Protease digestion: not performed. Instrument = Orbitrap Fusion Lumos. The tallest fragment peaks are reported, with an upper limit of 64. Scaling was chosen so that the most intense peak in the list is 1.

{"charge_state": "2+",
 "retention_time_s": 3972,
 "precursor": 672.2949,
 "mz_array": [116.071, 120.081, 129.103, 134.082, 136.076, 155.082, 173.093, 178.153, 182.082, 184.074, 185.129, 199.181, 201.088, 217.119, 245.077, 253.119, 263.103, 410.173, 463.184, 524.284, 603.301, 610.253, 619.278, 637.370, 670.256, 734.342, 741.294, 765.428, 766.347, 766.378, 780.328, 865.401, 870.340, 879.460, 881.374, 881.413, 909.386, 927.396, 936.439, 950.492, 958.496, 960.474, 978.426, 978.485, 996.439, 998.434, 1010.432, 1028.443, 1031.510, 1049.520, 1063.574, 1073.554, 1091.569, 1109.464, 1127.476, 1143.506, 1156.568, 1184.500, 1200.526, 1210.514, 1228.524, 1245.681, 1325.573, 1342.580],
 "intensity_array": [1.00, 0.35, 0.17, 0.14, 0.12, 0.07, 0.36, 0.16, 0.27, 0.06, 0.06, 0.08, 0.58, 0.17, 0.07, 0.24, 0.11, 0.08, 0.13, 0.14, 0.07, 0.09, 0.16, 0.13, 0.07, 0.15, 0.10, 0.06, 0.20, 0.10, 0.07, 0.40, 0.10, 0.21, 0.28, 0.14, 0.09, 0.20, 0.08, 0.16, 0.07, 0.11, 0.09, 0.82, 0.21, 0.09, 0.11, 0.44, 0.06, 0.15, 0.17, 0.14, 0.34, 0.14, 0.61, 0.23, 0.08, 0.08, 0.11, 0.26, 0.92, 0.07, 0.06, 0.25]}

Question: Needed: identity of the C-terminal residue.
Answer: The residue is proline (P).

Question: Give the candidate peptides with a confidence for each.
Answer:
- AEFDFMEKETP (0.99)

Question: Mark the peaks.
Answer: 116.07 is y1+, 120.08 is immonium F, 173.09 is a2+, 201.09 is b2+, 217.12 is y2+, 263.10 is int(FD), 410.17 is int(FDF), 463.18 is b4+, 603.30 is y5+, 610.25 is b5+, 734.34 is y6+, 741.29 is b6+, 870.34 is b7+, 881.41 is y7+, 978.43 is y8-H2O+, 996.44 is y8+, 998.43 is b8+, 1109.46 is b9-H2O+, 1127.48 is b9+, 1143.51 is y9+, 1200.53 is a10+, 1210.51 is b10-H2O+, 1228.52 is b10+

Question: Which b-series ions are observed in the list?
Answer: b2, b4, b5, b6, b7, b8, b9 and b10.

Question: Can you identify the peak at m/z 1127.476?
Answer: m/z 1127.476 corresponds to b9+, i.e. the first 9 residues (AEFDFMEKE), charge 1+.

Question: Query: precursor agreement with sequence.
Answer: The expected m/z is 672.2948, making the error +0.1 ppm.

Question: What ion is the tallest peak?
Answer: That's y1+ at m/z 116.071, in other words the last residue (P), charge 1+.